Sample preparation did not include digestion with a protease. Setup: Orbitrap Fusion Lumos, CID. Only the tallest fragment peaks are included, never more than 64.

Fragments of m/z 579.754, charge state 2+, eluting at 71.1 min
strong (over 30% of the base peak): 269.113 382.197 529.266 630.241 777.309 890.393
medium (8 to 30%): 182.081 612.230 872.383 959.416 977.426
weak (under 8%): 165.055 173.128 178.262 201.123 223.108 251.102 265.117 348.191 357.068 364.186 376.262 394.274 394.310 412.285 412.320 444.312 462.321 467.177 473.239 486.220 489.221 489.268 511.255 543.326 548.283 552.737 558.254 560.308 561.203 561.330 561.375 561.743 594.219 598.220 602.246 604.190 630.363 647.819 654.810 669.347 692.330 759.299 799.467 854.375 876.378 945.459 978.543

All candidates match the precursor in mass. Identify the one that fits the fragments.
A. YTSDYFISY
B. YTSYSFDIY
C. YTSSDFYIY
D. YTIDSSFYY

Best fit: A

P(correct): 99%
Fragment matches:
b5: 630.241
y4: 529.266
b6: 777.309
b7: 890.393
y3: 382.197
y2: 269.113
b8: 977.426
b7-H2O: 872.383
b5-H2O: 612.230
y1: 182.081
b8-H2O: 959.416
b6-H2O: 759.299
int IS: 201.123
y2-H2O: 251.102
b4: 467.177
y5: 692.330
y4-H2O: 511.255
y3-H2O: 364.186
a5: 602.246
y7-H2O: 876.378
int IS-CO: 173.128
b2: 265.117
int FIS: 348.191